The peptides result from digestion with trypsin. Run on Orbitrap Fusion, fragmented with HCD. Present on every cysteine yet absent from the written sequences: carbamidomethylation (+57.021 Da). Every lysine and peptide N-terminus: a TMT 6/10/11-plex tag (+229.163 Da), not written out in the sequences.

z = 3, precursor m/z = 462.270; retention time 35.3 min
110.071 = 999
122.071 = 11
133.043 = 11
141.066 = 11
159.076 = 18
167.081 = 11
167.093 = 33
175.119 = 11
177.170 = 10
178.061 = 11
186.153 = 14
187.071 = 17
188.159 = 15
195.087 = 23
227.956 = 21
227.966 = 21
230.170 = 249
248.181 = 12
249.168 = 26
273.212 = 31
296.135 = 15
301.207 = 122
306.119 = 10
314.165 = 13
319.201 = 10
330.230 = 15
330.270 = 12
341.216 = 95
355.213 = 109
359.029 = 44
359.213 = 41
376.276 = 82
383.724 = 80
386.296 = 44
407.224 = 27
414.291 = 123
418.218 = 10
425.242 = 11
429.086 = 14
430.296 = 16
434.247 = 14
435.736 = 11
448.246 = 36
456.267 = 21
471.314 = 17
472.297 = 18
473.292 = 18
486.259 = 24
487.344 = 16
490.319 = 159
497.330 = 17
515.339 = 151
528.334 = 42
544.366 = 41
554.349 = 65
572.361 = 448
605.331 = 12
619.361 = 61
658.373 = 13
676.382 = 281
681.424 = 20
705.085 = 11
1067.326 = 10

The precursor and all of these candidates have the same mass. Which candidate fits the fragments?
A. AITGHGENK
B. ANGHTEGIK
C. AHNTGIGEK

A, that is, AITGHGENK. Matched ions (b and y): 14 for A, 2 for B and 2 for C.

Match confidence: 99%
Annotated peaks: 376.276 y1 +K | 490.319 y2 +N | 619.361 y3 +E | 676.382 y4 +G | 407.224 y5^2 +H | 435.736 y6^2 +G | 486.259 y7^2 +T | 301.207 b1 +A | 414.291 b2 +I | 515.339 b3 +T | 572.361 b4 +G | 355.213 b5^2 +H | 383.724 b6^2 +G | 448.246 b7^2 +E | 473.292 y2-NH3 | 658.373 y4-H2O | 497.330 b3-H2O | 554.349 b4-H2O | 273.212 a1 | 386.296 a2 | 487.344 a3 | 544.366 a4 | 456.267 precursor-H2O^3 | 141.066 internal TG-H2O | 159.076 internal TG | 167.093 internal GH-CO | 187.071 internal GE | 195.087 internal GH | 296.135 internal TGH | 110.071 immonium H | 230.170 whole tag